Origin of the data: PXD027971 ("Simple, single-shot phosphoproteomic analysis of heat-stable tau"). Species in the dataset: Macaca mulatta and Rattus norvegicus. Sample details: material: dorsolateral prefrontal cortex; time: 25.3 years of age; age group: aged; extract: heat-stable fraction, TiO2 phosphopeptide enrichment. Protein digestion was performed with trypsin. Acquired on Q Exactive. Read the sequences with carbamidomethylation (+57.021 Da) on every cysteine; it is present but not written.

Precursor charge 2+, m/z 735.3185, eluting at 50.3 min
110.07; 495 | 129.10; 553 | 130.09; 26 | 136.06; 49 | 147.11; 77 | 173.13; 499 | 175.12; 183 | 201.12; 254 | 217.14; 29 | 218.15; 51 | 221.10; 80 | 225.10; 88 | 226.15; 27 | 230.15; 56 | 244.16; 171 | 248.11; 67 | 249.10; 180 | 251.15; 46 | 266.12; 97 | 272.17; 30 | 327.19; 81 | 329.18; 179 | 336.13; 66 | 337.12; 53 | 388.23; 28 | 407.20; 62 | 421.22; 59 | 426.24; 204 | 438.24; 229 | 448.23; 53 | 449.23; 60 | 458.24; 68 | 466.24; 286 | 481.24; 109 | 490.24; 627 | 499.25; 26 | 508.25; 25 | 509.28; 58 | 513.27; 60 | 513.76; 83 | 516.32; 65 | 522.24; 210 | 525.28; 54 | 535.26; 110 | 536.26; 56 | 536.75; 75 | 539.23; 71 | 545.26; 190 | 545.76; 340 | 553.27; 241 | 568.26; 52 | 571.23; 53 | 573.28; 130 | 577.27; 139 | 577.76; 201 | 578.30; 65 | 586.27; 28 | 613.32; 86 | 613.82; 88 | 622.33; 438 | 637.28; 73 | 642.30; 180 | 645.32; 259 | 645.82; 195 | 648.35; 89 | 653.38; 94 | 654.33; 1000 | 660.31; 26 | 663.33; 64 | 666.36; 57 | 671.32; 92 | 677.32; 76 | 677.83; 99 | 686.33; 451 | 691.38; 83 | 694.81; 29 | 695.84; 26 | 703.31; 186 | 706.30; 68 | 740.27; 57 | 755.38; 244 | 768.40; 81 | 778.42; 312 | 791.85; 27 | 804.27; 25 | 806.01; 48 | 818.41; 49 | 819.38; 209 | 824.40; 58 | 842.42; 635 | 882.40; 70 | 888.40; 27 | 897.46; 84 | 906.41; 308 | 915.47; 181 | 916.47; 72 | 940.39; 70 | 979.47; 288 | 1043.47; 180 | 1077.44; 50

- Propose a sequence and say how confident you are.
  {"SIQHSIS(+79.97)M(+15.99)PAM(+15.99)R": 0.99}

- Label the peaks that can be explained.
  110.07,immonium H
173.13,a2
175.12,y1
201.12,b2
329.18,b3
426.24,y4-64
438.24,a4
448.23,b4-18
466.24,b4
490.24,y4
522.24,y9-98^2
525.28,a5
535.26,b5-18
539.23,b9^2
553.27,b5
571.23,y9^2
573.28,y5-64
586.27,y10-98^2
637.28,y5
648.35,b6-18
666.36,b6
686.33,p-98^2
703.31,p-64^2
706.30,y6-98
804.27,y6
819.38,y7-98
882.40,b8-98
906.41,y8-98
940.39,y8-64
979.47,b9-98
1043.47,y9-98
1077.44,b9

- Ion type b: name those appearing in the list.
  b2, b3, b4, b5, b6 and b9.

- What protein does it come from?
  Tumor protein D52 (TPD52, A0A5F7ZU92, Macaca mulatta), residues 294 to 305 (other genes whose proteins hold it: 1).

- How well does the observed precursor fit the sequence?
  The computed m/z is 735.3175; the error is therefore +1.4 ppm.

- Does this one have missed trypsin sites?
  None present.